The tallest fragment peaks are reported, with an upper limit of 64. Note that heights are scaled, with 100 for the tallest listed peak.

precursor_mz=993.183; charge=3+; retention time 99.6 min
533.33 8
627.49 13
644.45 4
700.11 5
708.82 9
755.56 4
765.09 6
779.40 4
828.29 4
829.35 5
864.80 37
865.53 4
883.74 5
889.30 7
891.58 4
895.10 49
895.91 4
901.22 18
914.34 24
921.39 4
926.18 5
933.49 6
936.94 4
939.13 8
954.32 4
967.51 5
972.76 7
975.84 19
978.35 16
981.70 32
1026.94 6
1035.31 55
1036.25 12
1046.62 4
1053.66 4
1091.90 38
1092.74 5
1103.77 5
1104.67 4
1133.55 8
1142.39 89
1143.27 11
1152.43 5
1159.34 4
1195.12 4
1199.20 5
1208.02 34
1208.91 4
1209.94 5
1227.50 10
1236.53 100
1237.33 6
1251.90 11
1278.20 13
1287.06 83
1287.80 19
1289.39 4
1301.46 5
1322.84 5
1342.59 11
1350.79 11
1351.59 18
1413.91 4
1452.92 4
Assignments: y5 at 627.49, y6 +K at 755.56, y8 +QY at 1046.62, y11 +AGL at 1287.80, y11++ at 644.45, y12++ +Q at 708.82, y13++ +I at 765.09, y15++ +AQ at 864.80, y16++ +V at 914.34, y17++ +Q at 978.35, y18++ +N at 1035.31, y19++ +L at 1091.90, y20++ +T at 1142.39, y21++ +M at 1208.02, y22++ +G at 1236.53, y23++ +T at 1287.06, y24++ +Q at 1350.79, b17-H2O++ or y24+++ at 901.22, y22-H2O++ or y22-NH3++ at 1227.50
Putative peptide: YNQTGMTLNQVAQIQAGLQYKPQVQR [50%] or YNQTGMTLNQVAQLQAGLQYKPQVQR [50%]
Mass alone cannot separate the I and L versions.

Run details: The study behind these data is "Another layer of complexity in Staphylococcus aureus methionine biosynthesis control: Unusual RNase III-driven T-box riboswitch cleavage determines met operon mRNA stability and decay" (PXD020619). Organism(s): Staphylococcus aureus subsp. aureus str. Newman. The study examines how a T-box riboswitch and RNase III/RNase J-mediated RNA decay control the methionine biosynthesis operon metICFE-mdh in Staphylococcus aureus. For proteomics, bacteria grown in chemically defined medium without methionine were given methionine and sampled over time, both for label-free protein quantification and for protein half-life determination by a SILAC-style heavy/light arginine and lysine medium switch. Proteins were cut into peptides with trypsin. MS/MS fragmentation: CID. Fragments were measured at unit resolution, so match them within 0.5 m/z.